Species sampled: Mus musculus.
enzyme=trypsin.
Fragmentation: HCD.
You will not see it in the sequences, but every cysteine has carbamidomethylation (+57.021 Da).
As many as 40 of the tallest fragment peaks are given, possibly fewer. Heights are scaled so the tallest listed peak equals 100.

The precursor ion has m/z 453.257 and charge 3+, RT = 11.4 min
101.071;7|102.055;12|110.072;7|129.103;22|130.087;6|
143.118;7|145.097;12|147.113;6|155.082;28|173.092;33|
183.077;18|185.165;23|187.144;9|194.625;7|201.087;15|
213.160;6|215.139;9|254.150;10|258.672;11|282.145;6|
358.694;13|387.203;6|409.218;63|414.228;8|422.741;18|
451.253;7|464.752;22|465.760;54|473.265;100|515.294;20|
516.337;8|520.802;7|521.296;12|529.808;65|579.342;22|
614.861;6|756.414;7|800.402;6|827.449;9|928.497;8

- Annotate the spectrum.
  y1 +K = 147.11 | y4 +RRG = 516.34 | y4++ = 258.67 | y7++ +AQE = 422.74 | y8++ +T = 473.27 | y9++ +I = 529.81 | y10++ +V = 579.34 | y11++ +A = 614.86 | b2 +EA = 201.09 | y1-H2O = 129.10 | y1-NH3 = 130.09 | y6-NH3 = 756.41 | y7-NH3 = 827.45 | y7-NH3++ = 414.23 | y8-NH3 = 928.50 | y8-NH3++ = 464.75 | y9-H2O++ = 520.80 | y9-NH3++ = 521.30 | b2-H2O = 183.08 | b3-H2O = 282.15 | a1 = 102.06 | a2 = 173.09 | internal VI-CO = 185.17 | internal IT-CO = 187.14 | internal VI = 213.16 | internal IT = 215.14 | imm. Q = 101.07

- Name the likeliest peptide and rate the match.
  EAVITAQERRGK
How sure: very strong, 99%

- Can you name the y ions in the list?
  y1, y4, y7, y8, y9, y10 and y11.